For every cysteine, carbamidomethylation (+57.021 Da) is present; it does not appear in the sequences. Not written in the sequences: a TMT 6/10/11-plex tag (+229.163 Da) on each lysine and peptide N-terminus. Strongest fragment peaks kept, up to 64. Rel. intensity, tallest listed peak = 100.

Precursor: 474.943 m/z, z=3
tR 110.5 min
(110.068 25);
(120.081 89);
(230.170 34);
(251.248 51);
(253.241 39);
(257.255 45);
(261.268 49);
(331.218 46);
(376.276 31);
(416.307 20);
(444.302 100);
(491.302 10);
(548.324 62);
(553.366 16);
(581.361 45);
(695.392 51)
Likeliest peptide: TIHFFGDK (prob. 0.99)
Bond coverage: 7 of 7 | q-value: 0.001 | Organism: Mytilus galloprovincialis
Fragment assignments: 120.08 immonium F, 230.17 cleaved tag, 331.22 b1, 376.28 y1, 416.31 a2, 444.30 b2, 491.30 y2, 548.32 y3, 553.37 a3, 581.36 b3, 695.39 y4

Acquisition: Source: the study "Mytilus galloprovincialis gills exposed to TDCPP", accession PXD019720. The sample is from Mytilus galloprovincialis. Sample conditions: run type: fraction series; material: gills; mixed conditions: control, solvent control (acetone) and TDCPP 10 µg/L at 7 and 28 days; extract: high pH reversed-phase peptide fraction; fraction: fraction 7. The enzyme used for digestion was trypsin. Instrument: LTQ Orbitrap Elite.